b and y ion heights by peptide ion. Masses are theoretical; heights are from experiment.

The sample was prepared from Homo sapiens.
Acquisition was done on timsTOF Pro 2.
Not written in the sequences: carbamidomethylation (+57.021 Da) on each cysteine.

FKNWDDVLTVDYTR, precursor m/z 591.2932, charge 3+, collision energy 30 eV
276.167 ... 26 <y2>
403.677 ... 23 <b6 2+>
439.230 ... 30 <y3>
453.211 ... 21 <b7 2+>
509.753 ... 31 <b8 2+>
554.257 ... 66 <y4>
560.277 ... 20 <b9 2+>
576.293 ... 21 <b4>
653.325 ... 100 <y5>
691.320 ... 15 <b5>
754.373 ... 73 <y6>
806.347 ... 31 <b6>
867.457 ... 44 <y7>
905.415 ... 25 <b7>
966.525 ... 15 <y8>
1018.499 ... 35 <b8>
1119.547 ... 32 <b9>
1196.579 ... 13 <y10>

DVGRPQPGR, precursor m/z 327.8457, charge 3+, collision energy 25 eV
329.193 ... 40 <y3>
375.698 ... 51 <b7 2+>
384.217 ... 100 <y7 2+>
433.751 ... 3 <y8 2+>
457.252 ... 23 <y4>
554.305 ... 8 <y5>
653.337 ... 31 <b6>

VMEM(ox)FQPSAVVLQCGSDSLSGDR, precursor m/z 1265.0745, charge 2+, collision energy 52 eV
347.167 ... 8 <y3>
434.199 ... 32 <y4>
507.194 ... 100 <b4>
547.283 ... 60 <y5>
654.263 ... 74 <b5>
749.342 ... 48 <y7>
782.321 ... 50 <b6>
893.396 ... 48 <y9>
966.406 ... 36 <b8>
1053.427 ... 37 <y10>
1136.511 ... 37 <b10>
1181.485 ... 53 <y11>
1294.569 ... 47 <y12>
1348.664 ... 52 <b12>
1393.638 ... 26 <y13>

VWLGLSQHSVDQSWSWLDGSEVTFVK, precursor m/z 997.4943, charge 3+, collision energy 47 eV
286.155 ... 100 <b2>
393.250 ... 47 <y3>
494.297 ... 60 <y4>
569.345 ... 39 <b5>
593.366 ... 68 <y5>
611.814 ... 52 <b11 2+>
656.377 ... 35 <b6>
675.844 ... 65 <b12 2+>
684.346 ... 73 <y12 2+>
719.360 ... 59 <b13 2+>
722.408 ... 42 <y6>
809.440 ... 47 <y7>
812.399 ... 71 <b14 2+>
855.915 ... 54 <b15 2+>
866.462 ... 60 <y8>
884.931 ... 6 <y15 2+>
921.494 ... 42 <b8>
981.489 ... 58 <y9>
1008.526 ... 17 <b9>
1063.010 ... 50 <b18 2+>
1094.573 ... 46 <y10>
1107.595 ... 6 <b10>
1211.569 ... 34 <y21 2+>
1222.621 ... 44 <b11>
1280.652 ... 29 <y11>
1350.680 ... 50 <b12>
1353.164 ... 62 <y24 2+>
1367.684 ... 35 <y12>
1437.712 ... 35 <b13>
1553.763 ... 14 <y13>
1623.791 ... 35 <b14>

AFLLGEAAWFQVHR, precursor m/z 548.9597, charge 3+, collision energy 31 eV
312.178 ... 44 <y2>
411.246 ... 48 <y3>
472.248 ... 51 <y7 2+>
507.767 ... 79 <y8 2+>
539.305 ... 32 <y4>
600.799 ... 100 <y10 2+>
657.341 ... 55 <y11 2+>
686.373 ... 61 <y5>
713.883 ... 89 <y12 2+>
872.453 ... 34 <y6>
943.490 ... 40 <y7>
1014.527 ... 21 <y8>
1143.569 ... 27 <y9>
1200.591 ... 17 <y10>
1313.675 ... 35 <y11>

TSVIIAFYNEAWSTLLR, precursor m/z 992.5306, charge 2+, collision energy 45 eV
288.155 ... 53 <b3>
401.239 ... 100 <b4>
514.324 ... 97 <b5>
585.361 ... 53 <b6>
589.367 ... 52 <y5>
732.429 ... 66 <b7>
775.446 ... 36 <y6>
846.483 ... 57 <y7>
975.526 ... 37 <y8>
1089.569 ... 29 <y9>
1252.632 ... 39 <y10>
1399.700 ... 44 <y11>
1470.738 ... 39 <y12>

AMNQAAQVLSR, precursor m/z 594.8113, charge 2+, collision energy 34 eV
317.128 ... 18 <b3>
375.235 ... 67 <y3>
445.186 ... 100 <b4>
474.303 ... 34 <y4>
516.224 ... 18 <b5>
602.362 ... 48 <y5>
673.399 ... 94 <y6>
744.436 ... 70 <y7>
872.495 ... 36 <y8>
986.538 ... 49 <y9>

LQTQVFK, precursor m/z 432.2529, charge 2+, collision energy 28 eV
242.150 ... 14 <b2>
294.181 ... 76 <y2>
343.198 ... 64 <b3>
393.250 ... 52 <y3>
471.256 ... 26 <b4>
521.308 ... 69 <y4>
622.356 ... 77 <y5>
717.393 ... 48 <b6>
750.414 ... 100 <y6>

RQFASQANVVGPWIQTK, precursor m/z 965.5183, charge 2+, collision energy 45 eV
376.219 ... 100 <y3>
489.303 ... 37 <y4>
503.272 ... 57 <b4>
590.305 ... 70 <b5>
675.382 ... 48 <y5>
718.363 ... 75 <b6>
772.435 ... 61 <y6>
829.457 ... 61 <y7>
903.443 ... 63 <b8>
928.525 ... 52 <y8>
1002.512 ... 45 <b9>
1027.594 ... 39 <y9>
1101.580 ... 36 <b10>
1158.601 ... 22 <b11>
1212.674 ... 71 <y11>
1498.801 ... 25 <y14>
1554.818 ... 43 <b14>

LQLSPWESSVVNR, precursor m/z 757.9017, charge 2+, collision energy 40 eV
242.150 ... 32 <b2>
289.162 ... 15 <y2>
355.234 ... 60 <b3>
388.230 ... 16 <y3>
442.266 ... 26 <b4>
487.299 ... 15 <y4>
574.331 ... 20 <y5>
661.363 ... 46 <y6>
790.405 ... 40 <y7>
854.441 ... 17 <b7>
941.473 ... 19 <b8>
976.485 ... 6 <y8>
1028.505 ... 14 <b9>
1073.537 ... 100 <y9>
1127.573 ... 12 <b10>
1160.569 ... 43 <y10>
1273.654 ... 21 <y11>

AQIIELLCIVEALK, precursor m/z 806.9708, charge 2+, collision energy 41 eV
313.187 ... 54 <b3>
331.234 ... 55 <y3>
426.271 ... 67 <b4>
460.277 ... 36 <y4>
555.314 ... 64 <b5>
559.345 ... 41 <y5>
668.398 ... 47 <b6>
672.429 ... 53 <y6>
781.482 ... 55 <b7>
832.460 ... 100 <y7>
941.512 ... 28 <b8>
945.544 ... 46 <y8>
1054.597 ... 15 <b9>
1058.628 ... 48 <y9>
1187.670 ... 36 <y10>
1300.755 ... 28 <y11>
1413.839 ... 28 <y12>

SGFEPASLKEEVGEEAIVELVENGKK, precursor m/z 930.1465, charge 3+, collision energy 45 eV
275.208 ... 34 <y2>
292.129 ... 44 <b3>
337.695 ... 57 <y6 2+>
421.172 ... 26 <b4>
446.272 ... 36 <y4>
458.759 ... 42 <y8 2+>
508.293 ... 37 <y9 2+>
518.225 ... 21 <b5>
564.835 ... 54 <y10 2+>
575.315 ... 71 <y5>
588.283 ... 32 <b11 2+>
589.262 ... 31 <b6>
600.353 ... 46 <y11 2+>
637.817 ... 26 <b12 2+>
666.328 ... 28 <b13 2+>
674.383 ... 100 <y6>
676.294 ... 43 <b7>
729.396 ... 28 <y13 2+>
730.849 ... 38 <b14 2+>
787.467 ... 29 <y7>
789.378 ... 17 <b8>
795.370 ... 37 <b15 2+>
830.889 ... 58 <b16 2+>
871.962 ... 35 <y16 2+>
887.431 ... 32 <b17 2+>
916.510 ... 64 <y8>
917.473 ... 36 <b9>
936.483 ... 21 <y17 2+>
936.965 ... 30 <b18 2+>
1000.531 ... 26 <y18 2+>
1001.486 ... 42 <b19 2+>
1015.578 ... 58 <y9>
1046.515 ... 25 <b10>
1057.073 ... 41 <y19 2+>
1100.589 ... 34 <y20 2+>
1107.562 ... 28 <b21 2+>
1128.662 ... 32 <y10>
1175.558 ... 17 <b11>
1184.634 ... 43 <y22 2+>
1199.699 ... 22 <y11>
1249.155 ... 19 <y23 2+>
1257.616 ... 19 <b24 2+>
1274.626 ... 42 <b12>
1331.648 ... 4 <b13>
1589.733 ... 21 <b15>
1660.770 ... 18 <b16>